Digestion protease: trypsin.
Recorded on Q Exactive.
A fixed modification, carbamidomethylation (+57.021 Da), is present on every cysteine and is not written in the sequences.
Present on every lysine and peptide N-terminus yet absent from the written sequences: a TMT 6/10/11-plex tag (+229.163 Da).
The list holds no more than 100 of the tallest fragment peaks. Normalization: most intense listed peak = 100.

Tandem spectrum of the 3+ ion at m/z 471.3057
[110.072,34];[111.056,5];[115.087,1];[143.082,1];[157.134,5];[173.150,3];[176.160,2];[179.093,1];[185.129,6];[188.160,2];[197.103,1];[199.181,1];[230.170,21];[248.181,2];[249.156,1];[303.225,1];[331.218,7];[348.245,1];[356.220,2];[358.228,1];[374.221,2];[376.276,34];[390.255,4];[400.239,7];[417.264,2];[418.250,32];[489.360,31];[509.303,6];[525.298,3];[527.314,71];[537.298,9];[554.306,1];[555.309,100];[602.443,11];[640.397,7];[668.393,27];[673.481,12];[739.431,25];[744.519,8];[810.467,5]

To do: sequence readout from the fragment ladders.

The neutral mass calculated from the precursor m/z 471.3057 and charge 3+ is 1410.895 Da.

From a start of water plus a proton (19.018), the y ions read from the C-terminal end:
y1 376.276: +357.258 = K(+229.16)
y2 489.360: +113.084 = L/I
y3 602.443: +113.083 = L/I
y4 673.481: +71.038 = A
y5 744.519: +71.038 = A
Intact peptide (MH+) less the final y ion: 667.38 = an unresolved gap

b series | from N-terminus | start H+ (1.007):
b1 331.218: +330.211 = T with the terminal +229.16
b2 418.250: +87.032 = S
b3 555.309: +137.059 = H
b4 668.393: +113.084 = L/I
b5 739.431: +71.038 = A
b6 810.467: +71.036 = A
MH+ less water exceeds the last b ion by 583.42, corresponding to an unresolved gap

Matched to TSHLAALLK, 1410.896 Da calc. The masses do not tell L from I, so that choice is not read from the ladders.

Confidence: 99%
Identified fragments: 110.07: H immonium, 115.09: internal-AA-CO, 143.08: internal-AA, 157.13: internal-LA-CO, 185.13: internal-LA, 230.17: intact tag, 303.23: a1, 331.22: b1, 376.28: y1, 390.26: a2, 400.24: b2-H2O, 418.25: b2, 489.36: y2, 527.31: a3, 537.30: b3-H2O, 555.31: b3, 602.44: y3, 640.40: a4, 668.39: b4, 673.48: y4, 739.43: b5, 744.52: y5, 810.47: b6